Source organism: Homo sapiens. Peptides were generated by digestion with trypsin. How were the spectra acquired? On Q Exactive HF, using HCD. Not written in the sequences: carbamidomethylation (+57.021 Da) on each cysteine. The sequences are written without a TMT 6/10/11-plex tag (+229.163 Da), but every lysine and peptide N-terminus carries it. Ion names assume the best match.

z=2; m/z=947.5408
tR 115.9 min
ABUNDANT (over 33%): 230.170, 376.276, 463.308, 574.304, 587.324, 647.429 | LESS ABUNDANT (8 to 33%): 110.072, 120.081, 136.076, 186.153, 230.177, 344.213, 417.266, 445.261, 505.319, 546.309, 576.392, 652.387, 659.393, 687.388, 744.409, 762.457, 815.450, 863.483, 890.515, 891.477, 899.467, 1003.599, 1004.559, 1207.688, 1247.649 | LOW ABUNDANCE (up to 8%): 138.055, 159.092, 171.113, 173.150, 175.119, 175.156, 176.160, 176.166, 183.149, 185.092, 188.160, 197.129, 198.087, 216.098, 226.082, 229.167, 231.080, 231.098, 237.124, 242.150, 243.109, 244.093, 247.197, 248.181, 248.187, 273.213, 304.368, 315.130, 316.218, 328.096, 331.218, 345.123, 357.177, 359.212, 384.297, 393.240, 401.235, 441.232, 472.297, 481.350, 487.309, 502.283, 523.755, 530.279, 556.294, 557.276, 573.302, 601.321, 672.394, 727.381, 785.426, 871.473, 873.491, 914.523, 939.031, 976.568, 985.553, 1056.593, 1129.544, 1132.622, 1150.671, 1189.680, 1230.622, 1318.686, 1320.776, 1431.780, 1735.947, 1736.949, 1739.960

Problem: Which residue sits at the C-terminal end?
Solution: Lysine [K].

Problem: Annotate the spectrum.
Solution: 120.081 [immonium F], 171.113 [internal IG], 216.098 [internal QD-28], 230.170 [intact tag], 231.098 [internal TE], 242.150 [internal LQ], 244.093 [internal QD], 315.130 [internal QDA], 316.218 [a1], 344.213 [b1], 357.177 [internal LQD], 376.276 [y1], 417.266 [a2], 445.261 [b2], 463.308 [y2], 546.309 [a3], 556.294 [b3-18], 557.276 [b3-17], 574.304 [b3], 576.392 [y3], 647.429 [y4], 659.393 [a4], 687.388 [b4], 727.381 [b5-17], 744.409 [b5], 762.457 [y5], 863.483 [a6], 873.491 [y6-17], 890.515 [y6], 891.477 [b6], 939.031 [precursor-17^2], 976.568 [a7], 1003.599 [y7], 1004.559 [b7], 1132.622 [b8], 1150.671 [y8], 1189.680 [y9-18], 1207.688 [y9], 1230.622 [b9-17], 1247.649 [b9], 1318.686 [b10], 1320.776 [y10], 1431.780 [b11]

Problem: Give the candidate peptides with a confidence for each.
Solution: NTEIGFLQDALSK - secure

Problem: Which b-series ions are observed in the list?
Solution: b1, b2, b3, b4, b5, b6, b7, b8, b9, b10 and b11.

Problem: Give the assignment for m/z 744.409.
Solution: The peak at m/z 744.409 comes from b5, that is, the first 5 residues (NTEIG), charge 1+.

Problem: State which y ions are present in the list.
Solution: y1, y2, y3, y4, y5, y6, y7, y8, y9 and y10.

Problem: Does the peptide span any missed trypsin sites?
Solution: The peptide contains none.